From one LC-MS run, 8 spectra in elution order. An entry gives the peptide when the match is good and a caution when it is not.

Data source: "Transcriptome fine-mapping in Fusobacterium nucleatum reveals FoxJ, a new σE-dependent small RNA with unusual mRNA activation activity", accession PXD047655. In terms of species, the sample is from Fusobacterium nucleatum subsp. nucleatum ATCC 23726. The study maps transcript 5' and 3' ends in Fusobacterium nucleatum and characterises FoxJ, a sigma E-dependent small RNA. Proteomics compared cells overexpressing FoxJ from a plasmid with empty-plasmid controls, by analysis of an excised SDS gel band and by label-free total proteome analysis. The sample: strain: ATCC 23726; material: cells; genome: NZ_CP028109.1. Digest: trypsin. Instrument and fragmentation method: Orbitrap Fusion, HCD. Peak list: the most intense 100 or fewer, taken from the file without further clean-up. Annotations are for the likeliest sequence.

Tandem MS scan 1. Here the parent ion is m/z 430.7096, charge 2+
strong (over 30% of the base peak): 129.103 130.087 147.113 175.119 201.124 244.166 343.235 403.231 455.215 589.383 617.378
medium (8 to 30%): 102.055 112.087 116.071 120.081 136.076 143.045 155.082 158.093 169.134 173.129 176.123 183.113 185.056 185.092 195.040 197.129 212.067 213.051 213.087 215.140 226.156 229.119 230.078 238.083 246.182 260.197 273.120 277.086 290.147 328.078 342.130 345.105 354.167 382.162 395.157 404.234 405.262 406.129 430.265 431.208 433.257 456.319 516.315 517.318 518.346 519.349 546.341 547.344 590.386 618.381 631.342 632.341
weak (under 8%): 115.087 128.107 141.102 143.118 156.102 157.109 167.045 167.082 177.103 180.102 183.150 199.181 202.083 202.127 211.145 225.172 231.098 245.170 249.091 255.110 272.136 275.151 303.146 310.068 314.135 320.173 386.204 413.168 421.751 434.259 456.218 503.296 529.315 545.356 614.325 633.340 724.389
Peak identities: 175.119: y1 +R | 290.147: y2 +D | 403.231: y3 +I | 516.315: y4 +L | 631.342: y5 +D | 230.078: b2 +DN | 345.105: b3 +D | 157.109: y1-H2O | 158.093: y1-NH3 | 272.136: y2-H2O | 273.120: y2-NH3 | 386.204: y3-NH3 | 212.067: b2-H2O | 213.051: b2-NH3 | 328.078: b3-NH3 | 202.083: a2 | 112.087: imm. R-NH3 | 176.123: y1 iso1 | 404.234: y3 iso1 | 517.318: y4 iso1
First choice: DNDLIDR - 99%

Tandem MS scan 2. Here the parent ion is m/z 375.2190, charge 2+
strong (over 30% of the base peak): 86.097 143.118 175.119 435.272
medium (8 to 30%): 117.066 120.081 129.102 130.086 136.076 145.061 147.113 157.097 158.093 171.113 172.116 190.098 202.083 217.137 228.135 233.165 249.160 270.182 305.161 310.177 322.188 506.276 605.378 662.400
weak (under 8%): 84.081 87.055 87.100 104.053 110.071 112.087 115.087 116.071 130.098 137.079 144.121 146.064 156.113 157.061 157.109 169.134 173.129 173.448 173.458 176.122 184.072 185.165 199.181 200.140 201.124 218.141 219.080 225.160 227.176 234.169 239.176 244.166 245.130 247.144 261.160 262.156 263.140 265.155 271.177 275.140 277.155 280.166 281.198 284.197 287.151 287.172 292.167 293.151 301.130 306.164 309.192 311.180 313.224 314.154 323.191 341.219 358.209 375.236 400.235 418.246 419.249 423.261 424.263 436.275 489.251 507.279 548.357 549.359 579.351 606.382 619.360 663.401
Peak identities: 175.119: y1 +R | 322.188: y2 +F | 435.272: y3 +I | 548.357: y4 +I | 605.378: y5 +G | 662.400: y6 +G | 145.061: b2 +SG | 202.083: b3 +G | 157.109: y1-H2O | 158.093: y1-NH3 | 305.161: y2-NH3 | 418.246: y3-NH3 | 184.072: b3-H2O | 117.066: a2 | 143.118: GI-CO internal | 171.113: GI internal | 199.181: II-CO internal | 227.176: II internal | 228.135: GGI internal | 233.165: IF-CO internal | 261.160: IF internal | 284.197: GII internal | 341.219: GGII internal | 86.097: imm. L/I | 112.087: imm. R-NH3 | 120.081: imm. F | 87.100: imm. L/I iso1 | 144.121: GI-CO internal iso1 | 146.064: b2 iso1 | 176.122: y1 iso1 | 234.169: IF-CO internal iso1 | 306.164: y2-NH3 iso1 | 323.191: y2 iso1 | 419.249: y3-NH3 iso1 | 436.275: y3 iso1 | 549.359: y4 iso1 | 606.382: y5 iso1 | 663.401: y6 iso1
First choice: SGGIIFR - 99%

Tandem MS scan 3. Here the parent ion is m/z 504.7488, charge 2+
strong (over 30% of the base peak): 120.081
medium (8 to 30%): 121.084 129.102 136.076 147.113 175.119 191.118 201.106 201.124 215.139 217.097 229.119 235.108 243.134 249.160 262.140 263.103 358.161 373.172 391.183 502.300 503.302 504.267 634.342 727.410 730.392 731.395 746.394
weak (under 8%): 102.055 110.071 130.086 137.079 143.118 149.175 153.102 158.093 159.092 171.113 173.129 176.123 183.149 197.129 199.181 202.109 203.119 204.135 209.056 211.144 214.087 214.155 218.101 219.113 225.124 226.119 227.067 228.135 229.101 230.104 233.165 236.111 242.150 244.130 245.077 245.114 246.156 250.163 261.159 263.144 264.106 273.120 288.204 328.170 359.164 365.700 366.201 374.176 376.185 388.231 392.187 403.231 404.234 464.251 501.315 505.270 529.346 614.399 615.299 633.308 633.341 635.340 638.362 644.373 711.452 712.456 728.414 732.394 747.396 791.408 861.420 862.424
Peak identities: 147.113: y1 +K | 262.140: y2 +D | 391.183: y3 +E | 633.308: y5 +EI | 746.394: y6 +L | 861.420: y7 +D | 263.103: b2 +FD | 376.185: b3 +L | 129.102: y1-H2O | 130.086: y1-NH3 | 244.130: y2-H2O | 245.114: y2-NH3 | 373.172: y3-H2O | 615.299: y5-H2O | 235.108: a2 | 358.161: DLE internal | 102.055: imm. E | 120.081: imm. F | 121.084: imm. F iso1 | 236.111: a2 iso1 | 263.144: y2 iso1 | 264.106: b2 iso1 | 359.164: DLE internal iso1 | 374.176: y3-H2O iso1 | 392.187: y3 iso1 | 747.396: y6 iso1 | 862.424: y7 iso1
First choice: FDLEIEDK - 99%

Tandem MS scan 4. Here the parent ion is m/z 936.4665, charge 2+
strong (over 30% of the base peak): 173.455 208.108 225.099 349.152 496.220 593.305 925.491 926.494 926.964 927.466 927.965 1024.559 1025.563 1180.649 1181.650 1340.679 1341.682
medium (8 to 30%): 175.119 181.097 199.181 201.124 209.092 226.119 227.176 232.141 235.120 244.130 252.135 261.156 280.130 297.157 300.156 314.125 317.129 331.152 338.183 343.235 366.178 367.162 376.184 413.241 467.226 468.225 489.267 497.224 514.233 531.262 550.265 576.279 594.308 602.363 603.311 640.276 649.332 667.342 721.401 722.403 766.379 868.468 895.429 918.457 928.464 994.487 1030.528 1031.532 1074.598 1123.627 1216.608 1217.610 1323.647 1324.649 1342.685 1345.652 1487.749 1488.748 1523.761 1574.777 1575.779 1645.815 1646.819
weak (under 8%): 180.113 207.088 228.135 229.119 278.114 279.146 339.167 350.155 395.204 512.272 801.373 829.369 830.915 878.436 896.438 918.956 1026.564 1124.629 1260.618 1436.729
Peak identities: 261.156: y2 +NK | 376.184: y3 +D | 489.267: y4 +L | 603.311: y5 +N | 766.379: y6 +Y | 994.487: y8 +VE | 1323.647: y11 +ETV | 1436.729: y12 +I | 1523.761: y13 +S | 830.915: y14++ +H | 878.436: b8 | 244.130: y2-NH3 | 331.152: b3-H2O | 338.183: HSI internal | 467.226: HSIE internal | 1324.649: y11 iso1
First choice: NPHSIETVVEYNLDNK - 90%
Another precursor seems to contribute: QPASFC[Carbamidomethyl]GVVGFKPTYGR (2+), giving 175.119: y1 | 226.119: b2 | 232.141: y2 | 297.157: b3 | 395.204: y3 | 593.305: y5 | 721.401: y6 | 868.468: y7 | 925.491: y8 | 1024.559: y9 | 1123.627: y10 | 1180.649: y11 | 1340.679: y12 | 1487.749: y13 | 1574.777: y14 | 1645.815: y15

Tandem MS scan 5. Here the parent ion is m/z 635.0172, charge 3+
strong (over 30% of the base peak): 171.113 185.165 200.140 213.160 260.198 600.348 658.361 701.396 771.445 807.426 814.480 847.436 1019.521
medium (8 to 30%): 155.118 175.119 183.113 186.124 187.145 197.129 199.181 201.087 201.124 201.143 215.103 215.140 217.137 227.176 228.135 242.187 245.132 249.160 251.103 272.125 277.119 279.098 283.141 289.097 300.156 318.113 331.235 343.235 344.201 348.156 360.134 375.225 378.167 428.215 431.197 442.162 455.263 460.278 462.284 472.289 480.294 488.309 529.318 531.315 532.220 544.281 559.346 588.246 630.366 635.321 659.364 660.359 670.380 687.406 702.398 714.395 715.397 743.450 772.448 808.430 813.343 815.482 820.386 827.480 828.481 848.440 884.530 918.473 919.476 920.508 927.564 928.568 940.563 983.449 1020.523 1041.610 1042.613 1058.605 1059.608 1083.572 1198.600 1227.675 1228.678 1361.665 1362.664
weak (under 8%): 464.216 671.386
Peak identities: 260.198: y2 +LK | 375.225: y3 +D | 488.309: y4 +I | 559.346: y5 +A | 687.406: y6 +Q | 847.436: y7 +C[Carbamidomethyl] | 918.473: y8 +A | 1019.521: y9 +T | 529.318: b5 | 658.361: b6 +E | 771.445: b7 +L | 884.530: b8 +I | 242.187: y2-H2O | 670.380: y6-NH3 | 1227.675: y11-H2O | 630.366: a6 | 743.450: a7 | 300.156: AID internal | 318.113: GME internal | 360.134: AC[Carbamidomethyl]Q internal | 428.215: QAID internal | 431.197: IGME internal | 659.364: b6 iso1 | 671.386: y6-NH3 iso1 | 772.448: b7 iso1 | 848.440: y7 iso1 | 919.476: y8 iso1 | 1020.523: y9 iso1 | 1228.678: y11-H2O iso1
First choice: KVIGMELITAC[Carbamidomethyl]QAIDLK - 99%
Another precursor seems to contribute: VAADGKYDYIFEAEALK (3+), giving 171.113: b2 | 331.235: y3 | 460.278: y4 | 531.315: y5 | 660.359: y6 | 807.426: y7 | 820.386: b8 | 920.508: y8 | 983.449: b9 | 1083.572: y9 | 1198.600: y10 | 1361.665: y11

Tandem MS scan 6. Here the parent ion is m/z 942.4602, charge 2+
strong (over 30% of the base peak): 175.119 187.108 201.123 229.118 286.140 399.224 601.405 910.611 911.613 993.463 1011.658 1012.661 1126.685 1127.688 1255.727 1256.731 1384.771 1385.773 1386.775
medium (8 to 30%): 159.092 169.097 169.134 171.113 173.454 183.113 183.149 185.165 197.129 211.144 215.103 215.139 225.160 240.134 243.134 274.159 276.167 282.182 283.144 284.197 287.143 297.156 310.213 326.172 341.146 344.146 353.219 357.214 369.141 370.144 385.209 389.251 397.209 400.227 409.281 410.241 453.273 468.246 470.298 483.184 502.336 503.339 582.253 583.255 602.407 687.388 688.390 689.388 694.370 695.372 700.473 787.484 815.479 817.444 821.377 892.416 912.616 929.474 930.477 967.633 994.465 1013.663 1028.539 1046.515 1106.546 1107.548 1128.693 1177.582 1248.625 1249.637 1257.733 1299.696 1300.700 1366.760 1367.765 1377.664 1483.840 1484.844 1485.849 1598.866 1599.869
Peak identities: 175.119: y1 +R | 821.377: y7 | 892.416: y8 +A | 993.463: y9 +T | 1106.546: y10 +I | 1177.582: y11 +A | 1248.625: y12 +A | 1377.664: y13 +E | 283.144: a2 | 994.465: y9 iso1 | 1107.548: y10 iso1 | 1249.637: y12 iso1
First choice: FYPVEAAITAGLC[Carbamidomethyl]MANR - 90%
Another precursor seems to contribute: LGLDVEEDTPLVVIITR (2+), giving 171.113: b2 | 276.167: y2 | 284.197: b3 | 389.251: y3 | 399.224: b4 | 502.336: y4 | 601.405: y5 | 700.473: y6 | 910.611: y8 | 1011.658: y9 | 1126.685: y10 | 1255.727: y11 | 1384.771: y12 | 1483.840: y13 | 1598.866: y14

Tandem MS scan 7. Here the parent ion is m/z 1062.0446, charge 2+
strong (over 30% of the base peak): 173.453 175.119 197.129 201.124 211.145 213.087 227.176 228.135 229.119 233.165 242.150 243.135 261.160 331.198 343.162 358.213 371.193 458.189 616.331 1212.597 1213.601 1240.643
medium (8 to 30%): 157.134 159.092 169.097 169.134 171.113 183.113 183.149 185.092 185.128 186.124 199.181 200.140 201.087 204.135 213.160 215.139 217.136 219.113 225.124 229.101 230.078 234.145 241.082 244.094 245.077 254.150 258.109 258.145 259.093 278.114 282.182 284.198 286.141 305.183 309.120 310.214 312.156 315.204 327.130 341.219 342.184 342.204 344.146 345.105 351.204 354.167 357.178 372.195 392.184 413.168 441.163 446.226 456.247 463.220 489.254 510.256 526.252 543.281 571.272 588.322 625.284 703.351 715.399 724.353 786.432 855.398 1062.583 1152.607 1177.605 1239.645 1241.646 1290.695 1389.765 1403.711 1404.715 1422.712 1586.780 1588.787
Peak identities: 510.256: y4 | 625.284: y5 +D | 724.353: y6 +V | 855.398: y7 +M | 1212.597: y10 +PLF | 229.119: b2 +LD | 343.162: b3 +N | 458.189: b4 +D | 571.272: b5 +L | 258.145: y2-H2O | 1422.712: y12-NH3 | 441.163: b4-NH3 | 201.124: a2 | 543.281: a5 | 1213.601: y10 iso1
First choice: LDNDLLNIPLFMVDYAEK - 99%
Another precursor seems to contribute: ENTYNIVLDYLAVGLDPSK (2+), giving 234.145: y2 | 244.094: b2 | 331.198: y3 | 446.226: y4 | 616.331: y6 | 715.399: y7 | 786.432: y8 | 1062.583: y10 | 1177.605: y11 | 1290.695: y12 | 1389.765: y13

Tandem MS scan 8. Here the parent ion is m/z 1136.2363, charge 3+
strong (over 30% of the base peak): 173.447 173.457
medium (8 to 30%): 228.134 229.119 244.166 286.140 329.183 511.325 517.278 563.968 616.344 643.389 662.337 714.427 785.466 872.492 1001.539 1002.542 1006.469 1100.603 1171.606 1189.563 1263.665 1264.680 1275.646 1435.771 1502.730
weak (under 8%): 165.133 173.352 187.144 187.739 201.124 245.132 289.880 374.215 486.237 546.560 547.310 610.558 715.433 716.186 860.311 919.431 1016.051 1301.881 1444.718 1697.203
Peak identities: 374.215: y4 | 643.389: y7 +GIV | 714.427: y8 +A | 785.466: y9 +A | 872.492: y10 +S | 1001.539: y11 +E | 1100.603: y12 +V | 1263.665: y13 +Y | 1435.771: y15 +TA | 245.132: b2 +ML | 715.433: y8 iso1 | 1002.542: y11 iso1
First choice: MLYTDAASTIMGASIGTSTVTAYVESAAGIVAGAR - 80%; else MLYTDAASTIMGASLGTSTVTAYVESAAGIVAGAR - 10%
The sequence fits with Ile and with Leu.